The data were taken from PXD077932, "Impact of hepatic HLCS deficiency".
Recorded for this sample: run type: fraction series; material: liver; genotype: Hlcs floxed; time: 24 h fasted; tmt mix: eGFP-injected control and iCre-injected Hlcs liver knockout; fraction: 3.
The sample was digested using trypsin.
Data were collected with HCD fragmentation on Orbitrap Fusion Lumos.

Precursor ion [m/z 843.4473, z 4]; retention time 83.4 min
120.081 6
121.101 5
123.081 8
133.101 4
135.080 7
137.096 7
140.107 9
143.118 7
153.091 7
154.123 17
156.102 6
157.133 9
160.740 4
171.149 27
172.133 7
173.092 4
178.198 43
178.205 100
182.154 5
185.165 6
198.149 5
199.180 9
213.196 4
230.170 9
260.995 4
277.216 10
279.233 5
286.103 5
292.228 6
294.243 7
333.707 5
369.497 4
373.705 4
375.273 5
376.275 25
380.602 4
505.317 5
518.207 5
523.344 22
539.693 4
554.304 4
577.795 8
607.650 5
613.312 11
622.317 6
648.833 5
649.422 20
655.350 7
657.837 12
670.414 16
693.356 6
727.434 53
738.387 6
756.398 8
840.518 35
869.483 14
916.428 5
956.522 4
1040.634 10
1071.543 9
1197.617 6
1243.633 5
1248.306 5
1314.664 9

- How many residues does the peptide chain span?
  Its length is 31 residues.

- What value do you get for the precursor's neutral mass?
  3369.760 Da, calculated as (m/z − 1.00728) × 4.

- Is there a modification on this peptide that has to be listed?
  Yes. To report: a TMT 6/10/11-plex tag on K31.

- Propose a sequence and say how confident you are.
    RTGPAATTLSDTAAAESLVDSSEVTVIGFFK[TMT6plex], 99%

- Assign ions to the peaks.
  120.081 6 imm F
121.101 5 unassigned
123.081 8 unassigned
133.101 4 unassigned
135.080 7 unassigned
137.096 7 unassigned
140.107 9 unassigned
143.118 7 unassigned
153.091 7 unassigned
154.123 17 unassigned
156.102 6 unassigned
157.133 9 unassigned
160.740 4 unassigned
171.149 27 unassigned
172.133 7 unassigned
173.092 4 unassigned
178.198 43 unassigned
178.205 100 unassigned
182.154 5 unassigned
185.165 6 unassigned
198.149 5 unassigned
199.180 9 unassigned
213.196 4 unassigned
230.170 9 whole tag
260.995 4 unassigned
277.216 10 unassigned
279.233 5 unassigned
286.103 5 unassigned
292.228 6 unassigned
294.243 7 unassigned
333.707 5 unassigned
369.497 4 unassigned
373.705 4 unassigned
375.273 5 unassigned
376.275 25 y1
380.602 4 unassigned
505.317 5 unassigned
518.207 5 unassigned
523.344 22 y2
539.693 4 unassigned
554.304 4 b6
577.795 8 b12-H2O(2+)
607.650 5 unassigned
613.312 11 b13-H2O(2+)
622.317 6 b13(2+)
648.833 5 b14-H2O(2+)
649.422 20 unassigned
655.350 7 b7
657.837 12 b14(2+)
670.414 16 y3
693.356 6 b15(2+)
727.434 53 y4
738.387 6 b8-H2O
756.398 8 b8
840.518 35 y5
869.483 14 b9
916.428 5 unassigned
956.522 4 b10
1040.634 10 y7
1071.543 9 b11
1197.617 6 unassigned
1243.633 5 b13
1248.306 5 unassigned
1314.664 9 b14